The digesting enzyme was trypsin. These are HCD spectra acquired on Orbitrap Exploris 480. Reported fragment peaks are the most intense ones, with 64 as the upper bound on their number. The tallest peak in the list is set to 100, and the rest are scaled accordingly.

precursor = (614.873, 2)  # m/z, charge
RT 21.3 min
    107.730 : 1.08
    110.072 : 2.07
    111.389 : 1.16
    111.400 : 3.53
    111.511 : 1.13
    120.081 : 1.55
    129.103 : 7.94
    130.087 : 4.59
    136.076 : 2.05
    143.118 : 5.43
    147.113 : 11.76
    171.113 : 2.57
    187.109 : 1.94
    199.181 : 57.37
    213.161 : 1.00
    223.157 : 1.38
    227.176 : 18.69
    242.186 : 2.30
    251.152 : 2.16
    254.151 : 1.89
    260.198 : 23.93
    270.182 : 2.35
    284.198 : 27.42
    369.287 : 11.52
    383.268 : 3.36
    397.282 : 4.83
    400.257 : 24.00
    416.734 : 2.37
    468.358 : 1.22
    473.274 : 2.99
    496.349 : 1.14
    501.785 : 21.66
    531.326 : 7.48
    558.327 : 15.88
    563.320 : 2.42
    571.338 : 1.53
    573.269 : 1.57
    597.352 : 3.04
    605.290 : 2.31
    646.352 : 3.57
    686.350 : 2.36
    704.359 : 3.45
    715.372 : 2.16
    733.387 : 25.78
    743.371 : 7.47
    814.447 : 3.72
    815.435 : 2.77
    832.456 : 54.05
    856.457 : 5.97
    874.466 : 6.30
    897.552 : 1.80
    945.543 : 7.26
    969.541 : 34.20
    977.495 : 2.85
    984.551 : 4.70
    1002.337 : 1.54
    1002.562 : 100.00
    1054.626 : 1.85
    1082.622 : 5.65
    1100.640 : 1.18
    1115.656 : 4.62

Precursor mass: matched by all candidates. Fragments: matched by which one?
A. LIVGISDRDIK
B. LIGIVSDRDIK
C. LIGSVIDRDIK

Candidate B. Matches (b and y ions) = 14 for A, 19 for B and 14 for C.

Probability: 0.99
Annotated peaks: 1002.562: y9; 199.181: a2; 832.456: y7; 969.541: b9; 284.198: b3; 733.387: y6; 260.198: y2; 501.785: y9++; 227.176: b2; 558.327: y10++; 147.113: y1; 369.287: a4; 129.103: y1-H2O; 531.326: y4; 945.543: y8; 1082.622: b10; 143.118: IG-CO internal; 397.282: b4; 984.551: y9-H2O; 1115.656: y10; 130.087: y1-NH3; 814.447: y7-H2O; 646.352: y5; 383.268: IGIV internal; 473.274: y8++; 815.435: y7-NH3; 171.113: IG internal; 416.734: y7++; 270.182: GIV internal; 242.186: y2-H2O; 715.372: y6-H2O; 187.109: VS internal; 1054.626: a10; 468.358: a5; 496.349: b5; 213.161: IV internal